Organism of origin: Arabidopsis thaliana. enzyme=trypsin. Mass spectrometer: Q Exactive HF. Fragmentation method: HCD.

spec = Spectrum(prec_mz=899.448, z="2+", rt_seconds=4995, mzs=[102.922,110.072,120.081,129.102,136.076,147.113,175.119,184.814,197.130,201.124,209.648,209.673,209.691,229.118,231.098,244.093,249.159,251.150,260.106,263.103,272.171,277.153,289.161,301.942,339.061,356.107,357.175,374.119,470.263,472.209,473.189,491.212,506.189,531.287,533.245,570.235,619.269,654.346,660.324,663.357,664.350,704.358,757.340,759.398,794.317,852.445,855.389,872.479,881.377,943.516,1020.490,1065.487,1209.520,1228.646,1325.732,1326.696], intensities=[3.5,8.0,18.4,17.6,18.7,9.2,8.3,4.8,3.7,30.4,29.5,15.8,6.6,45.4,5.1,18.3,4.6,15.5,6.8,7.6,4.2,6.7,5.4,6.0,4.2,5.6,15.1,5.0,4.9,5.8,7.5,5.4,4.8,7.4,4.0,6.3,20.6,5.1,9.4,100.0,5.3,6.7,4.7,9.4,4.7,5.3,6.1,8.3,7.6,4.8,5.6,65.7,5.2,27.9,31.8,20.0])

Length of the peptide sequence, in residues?
16 residues long.

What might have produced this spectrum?
VEEDPPTSALVEELNR (high)

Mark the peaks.
175.119 y1
289.161 y2
531.287 y4
660.324 y5
759.398 y6
872.479 y7
943.516 y8
1228.646 y11
663.357 y12 2+
229.118 b2
473.189 b4
570.235 b5
654.346 y12-H2O 2+
201.124 a2
356.107 int(EED-H2O)
357.175 int(ELN)
374.119 int(EED)
470.263 int(PTSAL)

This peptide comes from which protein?
Probable WRKY transcription factor 40 (WRKY40, Q9SAH7), residues 24 to 39 (shared; other genes: 1).

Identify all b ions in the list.
b2, b4 and b5.

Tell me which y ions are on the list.
y1, y2, y4, y5, y6, y7, y8, y11 and y12.